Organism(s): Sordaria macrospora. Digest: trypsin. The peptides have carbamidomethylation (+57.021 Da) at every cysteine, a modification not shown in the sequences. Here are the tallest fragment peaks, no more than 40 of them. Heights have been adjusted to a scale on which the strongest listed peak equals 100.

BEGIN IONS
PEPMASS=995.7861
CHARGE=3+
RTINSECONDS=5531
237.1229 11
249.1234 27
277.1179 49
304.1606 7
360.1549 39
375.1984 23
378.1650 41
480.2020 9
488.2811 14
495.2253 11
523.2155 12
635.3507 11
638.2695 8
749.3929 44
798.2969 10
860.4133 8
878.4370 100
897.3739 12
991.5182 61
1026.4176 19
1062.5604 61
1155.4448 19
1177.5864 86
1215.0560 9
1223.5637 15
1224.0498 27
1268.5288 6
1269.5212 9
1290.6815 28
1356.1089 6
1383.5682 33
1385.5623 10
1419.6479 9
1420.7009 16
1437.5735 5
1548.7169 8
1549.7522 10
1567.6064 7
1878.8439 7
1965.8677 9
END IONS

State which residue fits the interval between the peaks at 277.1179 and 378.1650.
The spacing comes out at 101.0471. That corresponds to threonine (T), residue mass 101.0477.

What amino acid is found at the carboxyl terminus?
R (arginine).

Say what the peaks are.
249.1234 [a2], 277.1179 [b2], 304.1606 [y2], 360.1549 [b3-H2O], 375.1984 [y3], 378.1650 [b3], 480.2020 [int. PGMGH], 488.2811 [y4], 523.2155 [b4-H2O], 635.3507 [y5], 749.3929 [y6], 878.4370 [y7], 991.5182 [y8], 1062.5604 [y9], 1177.5864 [y10], 1290.6815 [y11], 1419.6479 [y25^2]

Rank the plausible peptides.
FETYPGMGHSACVEELDAIENFLAER
Reliability: very strong, 99%

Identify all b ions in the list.
b2 and b3.

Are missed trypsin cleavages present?
Missed sites: 0.